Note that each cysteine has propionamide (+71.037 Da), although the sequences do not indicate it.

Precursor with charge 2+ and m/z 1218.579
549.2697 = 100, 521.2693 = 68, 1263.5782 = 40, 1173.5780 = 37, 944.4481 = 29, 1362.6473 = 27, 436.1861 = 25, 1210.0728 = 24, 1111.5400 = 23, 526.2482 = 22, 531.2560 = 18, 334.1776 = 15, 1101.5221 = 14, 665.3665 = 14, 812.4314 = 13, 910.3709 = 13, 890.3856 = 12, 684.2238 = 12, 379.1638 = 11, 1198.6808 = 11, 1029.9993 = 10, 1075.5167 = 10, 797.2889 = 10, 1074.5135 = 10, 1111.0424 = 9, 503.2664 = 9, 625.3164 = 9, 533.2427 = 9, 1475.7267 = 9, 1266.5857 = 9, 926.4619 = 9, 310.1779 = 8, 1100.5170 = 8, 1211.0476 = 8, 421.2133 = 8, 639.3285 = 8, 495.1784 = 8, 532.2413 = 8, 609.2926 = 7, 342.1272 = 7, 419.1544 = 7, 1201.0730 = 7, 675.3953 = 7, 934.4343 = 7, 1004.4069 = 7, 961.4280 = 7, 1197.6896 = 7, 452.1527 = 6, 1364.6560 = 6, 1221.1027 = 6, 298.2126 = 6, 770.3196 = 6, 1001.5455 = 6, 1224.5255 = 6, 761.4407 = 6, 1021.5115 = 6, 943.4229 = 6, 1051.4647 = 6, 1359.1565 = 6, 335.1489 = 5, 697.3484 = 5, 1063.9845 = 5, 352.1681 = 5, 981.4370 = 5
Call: SQYGLPEDAIVYCNFNQLYK
Estimated confidence: 0.99
Other possibilities: -
Modifications: only the fixed ones
Chemical formula: C111H162N26O34S
Theoretical neutral mass: 2435.1467 Da
Matched intensity: 69%
Cleavages seen: 13 of 19
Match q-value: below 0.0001
Order not shown by the fragments: S1-Q2, P6-D8, N16-L18, Y19-K20
Annotation:
549.2697 = 100 "b5", 521.2693 = 68 "a5", 1263.5782 = 40 "y9", 1173.5780 = 37 "b11", 944.4481 = 29 "y15++", 1362.6473 = 27 "y10", 436.1861 = 25 "b4", 1210.0728 = 24 "precursor-NH3++", 1111.5400 = 23 "y18++ isotope", 526.2482 = 22 "int. PEDAI", 531.2560 = 18 "b5-H2O", 334.1776 = 15 "int. YGL", 1101.5221 = 14 "n/a", 665.3665 = 14 "y5", 812.4314 = 13 "y6", 910.3709 = 13 "n/a", 890.3856 = 12 "b8", 684.2238 = 12 "n/a", 379.1638 = 11 "b3", 1198.6808 = 11 "n/a", 1029.9993 = 10 "n/a", 1075.5167 = 10 "b10 isotope", 797.2889 = 10 "n/a", 1074.5135 = 10 "b10", 1111.0424 = 9 "y18++", 503.2664 = 9 "n/a", 625.3164 = 9 "int. PEDAIV", 533.2427 = 9 "n/a", 1475.7267 = 9 "y11", 1266.5857 = 9 "n/a", 926.4619 = 9 "y7", 310.1779 = 8 "y2", 1100.5170 = 8 "y8", 1211.0476 = 8 "n/a", 421.2133 = 8 "n/a", 639.3285 = 8 "n/a", 495.1784 = 8 "n/a", 532.2413 = 8 "b5-NH3", 609.2926 = 7 "n/a", 342.1272 = 7 "int. PED", 419.1544 = 7 "b4-NH3", 1201.0730 = 7 "n/a", 675.3953 = 7 "n/a", 934.4343 = 7 "n/a", 1004.4069 = 7 "n/a", 961.4280 = 7 "b9", 1197.6896 = 7 "n/a", 452.1527 = 6 "n/a", 1364.6560 = 6 "n/a", 1221.1027 = 6 "n/a", 298.2126 = 6 "n/a", 770.3196 = 6 "n/a", 1001.5455 = 6 "n/a", 1224.5255 = 6 "n/a", 761.4407 = 6 "n/a", 1021.5115 = 6 "n/a", 943.4229 = 6 "b9-H2O", 1051.4647 = 6 "n/a", 1359.1565 = 6 "n/a", 335.1489 = 5 "n/a", 697.3484 = 5 "n/a", 1063.9845 = 5 "n/a", 352.1681 = 5 "n/a", 981.4370 = 5 "n/a"

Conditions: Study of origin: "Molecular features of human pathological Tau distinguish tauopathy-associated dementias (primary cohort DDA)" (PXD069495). The sample was obtained from Homo sapiens. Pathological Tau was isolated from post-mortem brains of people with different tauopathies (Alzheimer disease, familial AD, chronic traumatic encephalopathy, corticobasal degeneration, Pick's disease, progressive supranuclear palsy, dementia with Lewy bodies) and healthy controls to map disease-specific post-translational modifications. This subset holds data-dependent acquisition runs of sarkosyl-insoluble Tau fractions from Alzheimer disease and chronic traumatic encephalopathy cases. Recorded for this sample: material: cerebral cortex; clinical group: chronic traumatic encephalopathy; extract: sarkosyl-insoluble fraction. Protein cleavage by trypsin. MS/MS acquired on timsTOF Pro.